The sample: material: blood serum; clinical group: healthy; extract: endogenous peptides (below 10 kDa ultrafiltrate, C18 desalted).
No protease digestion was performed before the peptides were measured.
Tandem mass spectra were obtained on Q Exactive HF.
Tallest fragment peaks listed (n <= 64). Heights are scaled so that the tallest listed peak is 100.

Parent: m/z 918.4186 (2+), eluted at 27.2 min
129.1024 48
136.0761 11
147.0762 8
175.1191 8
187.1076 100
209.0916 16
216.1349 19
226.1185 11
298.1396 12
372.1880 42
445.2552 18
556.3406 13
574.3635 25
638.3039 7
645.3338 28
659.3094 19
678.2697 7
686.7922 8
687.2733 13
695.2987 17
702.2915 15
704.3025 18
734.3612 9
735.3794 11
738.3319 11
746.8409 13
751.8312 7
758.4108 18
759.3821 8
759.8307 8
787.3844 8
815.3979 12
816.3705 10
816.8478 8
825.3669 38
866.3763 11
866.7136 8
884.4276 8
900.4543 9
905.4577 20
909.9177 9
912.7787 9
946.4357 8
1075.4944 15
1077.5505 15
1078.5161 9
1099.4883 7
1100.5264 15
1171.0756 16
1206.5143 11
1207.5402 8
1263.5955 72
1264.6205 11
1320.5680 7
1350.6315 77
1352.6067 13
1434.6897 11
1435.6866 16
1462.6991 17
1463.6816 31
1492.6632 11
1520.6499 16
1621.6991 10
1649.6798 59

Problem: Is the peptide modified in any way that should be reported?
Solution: No, there is none to report.

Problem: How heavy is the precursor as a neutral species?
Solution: 1834.823 Da = 2 × (m/z − 1.00728).

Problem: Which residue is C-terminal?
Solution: Residue: alanine (A).

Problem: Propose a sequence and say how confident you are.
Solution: DRSGKDGVMEMNSIEPA, 99%

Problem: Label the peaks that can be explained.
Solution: y2 at 187.1076; b15^2 at 825.3669; b6 at 659.3094; b13^2 at 704.3025; b13-H2O^2 at 695.2987; b10 at 1075.4944; y3-H2O at 298.1396; b8 at 815.3979; b11 at 1206.5143; b15-NH3^2 at 816.8478; b9 at 946.4357; b14-H2O^2 at 751.8312; b12 at 1320.5680

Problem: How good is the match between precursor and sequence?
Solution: Against the calculated m/z of 918.4168, the error is +2.0 ppm.

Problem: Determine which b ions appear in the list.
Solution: b6, b8, b9, b10, b11, b12, b13 and b15.

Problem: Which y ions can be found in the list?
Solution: y2.